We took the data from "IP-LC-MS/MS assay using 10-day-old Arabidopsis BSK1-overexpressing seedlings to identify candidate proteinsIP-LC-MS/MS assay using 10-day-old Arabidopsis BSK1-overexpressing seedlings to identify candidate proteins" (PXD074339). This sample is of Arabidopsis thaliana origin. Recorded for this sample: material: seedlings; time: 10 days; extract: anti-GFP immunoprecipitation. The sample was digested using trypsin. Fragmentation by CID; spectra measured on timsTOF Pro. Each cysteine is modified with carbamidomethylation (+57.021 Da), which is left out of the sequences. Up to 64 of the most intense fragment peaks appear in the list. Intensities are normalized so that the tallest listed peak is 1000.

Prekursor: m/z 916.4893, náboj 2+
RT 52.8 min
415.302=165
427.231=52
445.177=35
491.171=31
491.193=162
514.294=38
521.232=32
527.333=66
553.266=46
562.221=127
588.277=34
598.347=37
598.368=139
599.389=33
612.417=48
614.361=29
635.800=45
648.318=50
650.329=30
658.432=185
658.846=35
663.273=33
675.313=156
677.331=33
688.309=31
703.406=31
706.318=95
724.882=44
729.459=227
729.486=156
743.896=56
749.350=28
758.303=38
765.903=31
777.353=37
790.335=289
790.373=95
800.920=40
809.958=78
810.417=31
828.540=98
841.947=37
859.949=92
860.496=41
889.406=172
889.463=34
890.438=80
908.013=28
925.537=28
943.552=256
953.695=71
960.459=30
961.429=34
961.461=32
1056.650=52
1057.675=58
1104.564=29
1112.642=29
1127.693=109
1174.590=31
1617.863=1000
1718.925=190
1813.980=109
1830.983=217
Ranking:
1. LTPDYDALDVAN[Deamidated]KIGII (0.85)
Mods: deamidation on N12
Calculated monoisotopic mass: 1830.9615 Da
Precursor mass error: +1.4 ppm
Explained intensity: 47%
Precursor neutral mass: 1830.964 Da
Order not shown by the fragments: P3-D4, Y5-D6, N12-K13, G15-I17
Fragment matches: y4 at 415.302, b4 at 427.231, PDYDA internal at 562.221, y6 at 658.432, y13(2+) at 703.406, y7 at 729.459, b14(2+) at 765.903, y15-NH3(2+) at 800.920, y8 at 828.540, b16-H2O(2+) at 841.947, y16(2+) at 859.949, y9-H2O at 925.537, y9 at 943.552, y10 at 1056.650, y11 at 1127.693, b11 at 1174.590, y15 at 1617.863, y16 at 1718.925